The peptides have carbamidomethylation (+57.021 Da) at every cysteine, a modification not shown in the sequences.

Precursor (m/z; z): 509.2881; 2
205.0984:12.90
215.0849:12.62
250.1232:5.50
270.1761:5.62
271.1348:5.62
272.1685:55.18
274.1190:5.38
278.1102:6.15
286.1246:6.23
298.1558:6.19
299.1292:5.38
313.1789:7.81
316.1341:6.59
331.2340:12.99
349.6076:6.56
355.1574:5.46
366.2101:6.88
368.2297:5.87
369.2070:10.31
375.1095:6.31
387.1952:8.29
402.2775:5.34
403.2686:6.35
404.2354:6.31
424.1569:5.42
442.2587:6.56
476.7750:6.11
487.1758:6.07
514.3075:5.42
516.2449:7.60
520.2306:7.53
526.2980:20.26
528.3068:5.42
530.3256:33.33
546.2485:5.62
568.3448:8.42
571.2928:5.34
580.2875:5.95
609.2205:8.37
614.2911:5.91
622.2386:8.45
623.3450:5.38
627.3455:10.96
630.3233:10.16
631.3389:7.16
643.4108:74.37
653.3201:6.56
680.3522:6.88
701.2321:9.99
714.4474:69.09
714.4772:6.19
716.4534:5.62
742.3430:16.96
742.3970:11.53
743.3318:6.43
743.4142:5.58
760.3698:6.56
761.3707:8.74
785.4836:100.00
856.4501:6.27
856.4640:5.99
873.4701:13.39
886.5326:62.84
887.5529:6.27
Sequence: MTAALQAALK
Estimated confidence: 99%
Backbone bonds with an ion: 6 of 9
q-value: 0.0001
Protein: Actin-related protein 2/3 complex subunit 5 (ARPC5, O15511)
Peptide ends: one end was not made by the enzyme
Order not shown by the fragments: Q6-A7, A8-K10
Fragment matches:
| m/z | ion |
|---|---|
| 785.4836 | y8 |
| 643.4108 | y6 |
| 714.4474 | y7 |
| 886.5326 | y9 |
| 530.3256 | y5 |
| 331.2340 | y3 |
| 205.0984 | a2 |
| 215.0849 | b2-H2O |

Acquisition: Organism(s): Homo sapiens. Experimental condition: material: esophagogastric junction tissue. Protein cleavage by trypsin. Note that the instrument was autoflex.